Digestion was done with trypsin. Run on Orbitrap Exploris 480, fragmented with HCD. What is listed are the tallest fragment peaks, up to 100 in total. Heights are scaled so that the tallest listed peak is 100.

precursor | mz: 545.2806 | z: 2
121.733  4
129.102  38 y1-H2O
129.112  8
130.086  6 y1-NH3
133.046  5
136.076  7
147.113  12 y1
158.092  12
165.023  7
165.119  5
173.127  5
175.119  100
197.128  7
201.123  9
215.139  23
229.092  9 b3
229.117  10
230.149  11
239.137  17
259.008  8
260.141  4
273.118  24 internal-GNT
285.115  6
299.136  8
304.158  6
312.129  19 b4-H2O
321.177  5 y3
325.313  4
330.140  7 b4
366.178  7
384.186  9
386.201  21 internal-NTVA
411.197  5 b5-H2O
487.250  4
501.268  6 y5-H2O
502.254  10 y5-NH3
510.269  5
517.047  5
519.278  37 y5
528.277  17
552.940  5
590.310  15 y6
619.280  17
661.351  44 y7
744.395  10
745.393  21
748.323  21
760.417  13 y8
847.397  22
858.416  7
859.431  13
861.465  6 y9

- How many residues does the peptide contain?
  The peptide is 12 residues long.

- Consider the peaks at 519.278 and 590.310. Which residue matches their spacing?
  The spacing comes out at 71.032. That corresponds to alanine (A), residue mass 71.037.

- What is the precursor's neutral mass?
  Using (m/z − 1.00728) × 2, the mass is 1088.547 Da.

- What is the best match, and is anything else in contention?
  GGNTVAAPTSSK 0.99

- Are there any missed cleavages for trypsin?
  None.

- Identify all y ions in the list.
  y1, y3, y5, y6, y7, y8 and y9.

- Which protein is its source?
  Cytochrome b561 and DOMON domain-containing protein At5g35735 (At5g35735, Q9FKH6), residues 375 to 386; the same sequence is also encoded elsewhere (other genes: 3).